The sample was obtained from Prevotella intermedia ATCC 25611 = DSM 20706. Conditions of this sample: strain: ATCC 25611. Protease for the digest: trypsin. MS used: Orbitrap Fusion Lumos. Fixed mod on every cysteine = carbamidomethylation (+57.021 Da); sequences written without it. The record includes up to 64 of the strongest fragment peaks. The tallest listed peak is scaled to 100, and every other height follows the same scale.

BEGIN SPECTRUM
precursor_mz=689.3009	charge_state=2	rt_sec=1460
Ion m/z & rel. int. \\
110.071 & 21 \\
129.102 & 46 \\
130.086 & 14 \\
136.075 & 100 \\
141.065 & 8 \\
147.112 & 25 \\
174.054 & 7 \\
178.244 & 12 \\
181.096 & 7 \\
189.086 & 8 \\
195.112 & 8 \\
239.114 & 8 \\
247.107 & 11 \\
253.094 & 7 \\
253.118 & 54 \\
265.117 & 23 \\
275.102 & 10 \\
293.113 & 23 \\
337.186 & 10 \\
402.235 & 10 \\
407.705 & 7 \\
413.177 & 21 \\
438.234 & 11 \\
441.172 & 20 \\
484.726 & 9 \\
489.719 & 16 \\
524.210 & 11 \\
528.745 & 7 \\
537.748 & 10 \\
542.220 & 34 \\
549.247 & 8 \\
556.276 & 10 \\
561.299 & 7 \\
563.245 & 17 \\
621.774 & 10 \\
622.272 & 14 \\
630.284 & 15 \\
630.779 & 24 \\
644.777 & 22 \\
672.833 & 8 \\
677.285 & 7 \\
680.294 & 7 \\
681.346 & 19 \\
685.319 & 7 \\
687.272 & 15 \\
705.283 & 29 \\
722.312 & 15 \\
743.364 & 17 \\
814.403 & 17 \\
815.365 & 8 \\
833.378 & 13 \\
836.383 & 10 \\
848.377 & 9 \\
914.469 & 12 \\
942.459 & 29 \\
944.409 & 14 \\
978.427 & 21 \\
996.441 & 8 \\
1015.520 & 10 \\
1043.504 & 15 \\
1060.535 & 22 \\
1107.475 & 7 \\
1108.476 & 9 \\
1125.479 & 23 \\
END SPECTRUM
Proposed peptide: STDHTYKYEYA (very high, 99%)
Molecular formula: C62H84N14O22
Theoretical neutral mass: 1376.5885 Da
Explained intensity: 57%
Backbone bonds with an ion: 9 of 10
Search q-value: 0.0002
Neutral mass: 1376.587 Da
Cleavage: one end was not made by the enzyme
Explained peaks: 110.071 (Imm-H); 136.075 (Imm-Y); 189.086 (b2); 239.114 (internal HT); 247.107 (internal TY-H2O); 253.094 (internal DH); 253.118 (y2); 265.117 (internal TY); 275.102 (internal YE-H2O); 293.113 (internal YE); 413.177 (a4); 441.172 (b4); 489.719 (b8-H2O++); 524.210 (b5-H2O); 528.745 (y8-H2O++); 537.748 (y8++); 542.220 (b5); 556.276 (internal TYKY); 563.245 (b9++); 644.777 (b10++); 677.285 (a6); 680.294 (parent-H2O++); 687.272 (b6-H2O); 705.283 (b6); 815.365 (b7-H2O); 833.378 (b7); 836.383 (y6); 978.427 (b8-H2O); 996.441 (b8); 1107.475 (b9-H2O); 1108.476 (b9-H2O isotope); 1125.479 (b9)